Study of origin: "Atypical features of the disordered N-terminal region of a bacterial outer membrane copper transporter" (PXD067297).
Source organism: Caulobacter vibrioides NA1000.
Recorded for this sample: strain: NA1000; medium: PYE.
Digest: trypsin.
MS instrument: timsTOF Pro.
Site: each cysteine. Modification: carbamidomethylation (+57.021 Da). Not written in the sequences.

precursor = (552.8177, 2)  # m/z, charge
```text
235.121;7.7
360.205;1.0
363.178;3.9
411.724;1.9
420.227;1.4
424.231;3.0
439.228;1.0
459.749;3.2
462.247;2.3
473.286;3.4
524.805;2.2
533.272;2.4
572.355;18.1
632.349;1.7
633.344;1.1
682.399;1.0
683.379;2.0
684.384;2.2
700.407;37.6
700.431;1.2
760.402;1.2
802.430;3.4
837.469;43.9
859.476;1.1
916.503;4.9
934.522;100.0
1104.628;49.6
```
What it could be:
1. GIPHQVLNAR (high)
Mods: none | Formula: C48H81N17O13 | Theoretical neutral mass: 1103.6200 Da | Intensity explained: 87% | Bonds covered: 7 of 9 | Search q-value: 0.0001 | Species: Caulobacter vibrioides | Precursor neutral mass: 1103.621 Da
Peak labels: 934.522 y8, 1104.628 parent, 837.469 y7, 700.407 y6, 572.355 y5, 363.178 PHQ internal, 473.286 y4, 462.247 PHQV internal, 683.379 y6-NH3, 632.349 b6, 859.476 b8, 360.205 y3